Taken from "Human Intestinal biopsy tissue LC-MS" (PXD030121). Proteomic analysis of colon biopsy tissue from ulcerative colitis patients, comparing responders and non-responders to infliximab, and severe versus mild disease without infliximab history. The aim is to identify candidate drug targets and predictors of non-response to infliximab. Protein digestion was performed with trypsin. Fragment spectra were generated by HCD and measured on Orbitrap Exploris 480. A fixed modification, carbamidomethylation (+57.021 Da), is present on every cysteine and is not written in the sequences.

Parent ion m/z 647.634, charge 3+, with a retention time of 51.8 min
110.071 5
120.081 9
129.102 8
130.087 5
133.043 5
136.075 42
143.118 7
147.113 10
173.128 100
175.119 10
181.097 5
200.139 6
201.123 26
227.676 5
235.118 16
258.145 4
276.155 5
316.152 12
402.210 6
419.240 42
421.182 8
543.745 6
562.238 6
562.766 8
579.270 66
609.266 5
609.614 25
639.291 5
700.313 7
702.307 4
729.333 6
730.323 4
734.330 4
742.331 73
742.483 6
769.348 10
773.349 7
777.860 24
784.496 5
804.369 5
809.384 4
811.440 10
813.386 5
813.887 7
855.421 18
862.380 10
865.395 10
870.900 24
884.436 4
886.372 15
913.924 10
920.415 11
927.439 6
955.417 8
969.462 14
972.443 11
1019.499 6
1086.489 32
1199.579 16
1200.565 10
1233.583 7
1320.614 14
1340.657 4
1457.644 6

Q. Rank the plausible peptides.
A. SLDAPHSTYNLYCPFR [0.99]

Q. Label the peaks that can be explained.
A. 173.128 [a2]; 742.331 [y5]; 579.270 [y4]; 136.075 [Imm-Y]; 419.240 [y3]; 1086.489 [b10]; 201.123 [b2]; 777.860 [y12++]; 870.900 [y14++]; 855.421 [y6]; 235.118 [int PH]; 1199.579 [b11]; 1320.614 [y10]; 969.462 [y7]; 316.152 [b3]; 972.443 [b9]; 862.380 [y14-NH3++]; 769.348 [y12-NH3++]; 175.119 [y1]; 120.081 [Imm-F]; 421.182 [int DAPH]; 1233.583 [y9]; 813.887 [y13++ isotope]; 402.210 [y3-NH3]; 543.745 [b10++]; 562.238 [y4-NH3]; 729.333 [y11++]; 927.439 [y15++]; 1457.644 [y11]; 133.043 [Imm-C(cam)]; 804.369 [y13-H2O++]; 813.386 [y13++]; 110.071 [Imm-H]; 809.384 [b8]